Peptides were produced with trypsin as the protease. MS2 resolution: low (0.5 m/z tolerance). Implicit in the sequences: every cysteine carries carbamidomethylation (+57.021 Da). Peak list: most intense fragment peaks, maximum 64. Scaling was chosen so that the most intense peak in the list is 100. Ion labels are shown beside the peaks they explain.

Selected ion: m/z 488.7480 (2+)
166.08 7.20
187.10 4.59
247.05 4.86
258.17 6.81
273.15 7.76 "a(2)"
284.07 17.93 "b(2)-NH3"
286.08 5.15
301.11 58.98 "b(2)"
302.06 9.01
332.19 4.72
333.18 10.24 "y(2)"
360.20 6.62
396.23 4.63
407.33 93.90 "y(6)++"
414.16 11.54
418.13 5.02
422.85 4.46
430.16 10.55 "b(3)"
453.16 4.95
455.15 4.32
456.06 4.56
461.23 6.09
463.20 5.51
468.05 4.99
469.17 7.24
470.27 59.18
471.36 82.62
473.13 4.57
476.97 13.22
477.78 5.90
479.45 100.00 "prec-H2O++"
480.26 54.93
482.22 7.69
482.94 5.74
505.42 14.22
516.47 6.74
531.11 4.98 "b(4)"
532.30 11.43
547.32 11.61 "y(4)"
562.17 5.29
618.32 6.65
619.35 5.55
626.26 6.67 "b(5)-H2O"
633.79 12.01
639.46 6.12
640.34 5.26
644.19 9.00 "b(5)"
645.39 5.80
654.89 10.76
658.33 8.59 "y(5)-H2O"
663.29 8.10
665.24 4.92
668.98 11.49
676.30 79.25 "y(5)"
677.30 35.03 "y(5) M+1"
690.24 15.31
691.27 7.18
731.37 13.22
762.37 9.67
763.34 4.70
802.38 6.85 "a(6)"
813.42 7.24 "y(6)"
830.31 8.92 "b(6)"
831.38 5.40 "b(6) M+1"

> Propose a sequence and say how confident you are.
YHETIWK [99%]

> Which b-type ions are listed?
b2, b3, b4, b5 and b6.

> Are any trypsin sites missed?
No site was missed.